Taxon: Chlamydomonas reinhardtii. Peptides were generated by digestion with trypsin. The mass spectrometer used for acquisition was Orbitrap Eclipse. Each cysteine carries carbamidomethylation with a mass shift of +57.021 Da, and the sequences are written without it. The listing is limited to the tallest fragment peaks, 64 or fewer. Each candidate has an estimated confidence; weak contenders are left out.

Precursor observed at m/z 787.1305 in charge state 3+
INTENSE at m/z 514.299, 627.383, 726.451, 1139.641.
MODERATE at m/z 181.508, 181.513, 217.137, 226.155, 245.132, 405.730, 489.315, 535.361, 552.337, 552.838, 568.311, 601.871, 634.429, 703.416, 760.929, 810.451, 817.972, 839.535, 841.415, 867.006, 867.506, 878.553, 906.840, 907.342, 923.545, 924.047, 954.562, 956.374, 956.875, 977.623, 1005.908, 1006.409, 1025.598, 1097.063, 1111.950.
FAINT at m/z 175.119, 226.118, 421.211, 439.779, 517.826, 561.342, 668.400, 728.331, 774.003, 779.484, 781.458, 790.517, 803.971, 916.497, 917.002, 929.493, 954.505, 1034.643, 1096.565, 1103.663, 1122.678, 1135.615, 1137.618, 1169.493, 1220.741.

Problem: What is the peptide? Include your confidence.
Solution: MLPKPLVVVGSVNADLVLPIER (very strong)

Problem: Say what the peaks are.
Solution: 175.119 [y_1] | 217.137 [a_2] | 226.155 [internal PK] | 245.132 [b_2] | 439.779 [b_8^2] | 489.315 [b_9^2] | 514.299 [y_4] | 517.826 [b_10^2] | 535.361 [internal PKPLV] | 552.337 [b_11-H2O^2] | 552.838 [b_11-H2O^2+i] | 561.342 [b_11^2] | 601.871 [b_12-H2O^2] | 627.383 [y_5] | 634.429 [internal PKPLVV] | 703.416 [b_14^2] | 726.451 [y_6] | 760.929 [b_15^2] | 779.484 [b_7] | 781.458 [precursor-NH3^3] | 839.535 [y_7] | 867.006 [b_17^2] | 867.506 [b_17^2+i] | 878.553 [b_8] | 923.545 [b_18^2] | 924.047 [b_18^2+i] | 954.562 [y_8] | 977.623 [b_9] | 1025.598 [y_9] | 1034.643 [b_10] | 1103.663 [b_11-H2O] | 1139.641 [y_10] | 1220.741 [b_12]
Probably mixed in: ADREANAIICQALQNISPHIPIISEENK, charge 4, m/z 786.91; its peaks: 728.331 [b_7] | 841.415 [b_8] | 929.493 [y_8] | 954.505 [b_9]